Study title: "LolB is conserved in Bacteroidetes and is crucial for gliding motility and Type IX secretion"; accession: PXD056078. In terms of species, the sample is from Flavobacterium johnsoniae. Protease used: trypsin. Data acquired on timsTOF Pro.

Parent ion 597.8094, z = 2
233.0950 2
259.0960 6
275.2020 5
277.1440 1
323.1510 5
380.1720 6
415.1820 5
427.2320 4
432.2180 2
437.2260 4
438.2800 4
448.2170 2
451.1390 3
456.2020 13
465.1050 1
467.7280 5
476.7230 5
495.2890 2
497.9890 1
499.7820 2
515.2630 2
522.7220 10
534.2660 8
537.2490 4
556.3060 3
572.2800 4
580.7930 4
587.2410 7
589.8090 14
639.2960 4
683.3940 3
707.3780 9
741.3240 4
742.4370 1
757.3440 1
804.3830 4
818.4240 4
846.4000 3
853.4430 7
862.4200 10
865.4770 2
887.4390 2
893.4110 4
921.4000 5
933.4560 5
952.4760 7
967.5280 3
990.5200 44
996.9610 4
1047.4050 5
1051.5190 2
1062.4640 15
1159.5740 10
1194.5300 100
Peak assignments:
- 427.23: y7++
- 456.20: b4+
- 495.29: y4+
- 587.24: b5+
- 757.34: b7+
- 853.44: y7+
- 990.52: y8+
Peptide: GFHNMIGYKK
How sure: confident
Other contenders: none close
Mods: none
Chemical formula: C55H83N15O13S
Theoretical neutral mass: 1193.6015 Da
Matched intensity: 20%
Taxon: Flavobacterium johnsoniae
Neutral mass: 1193.604 Da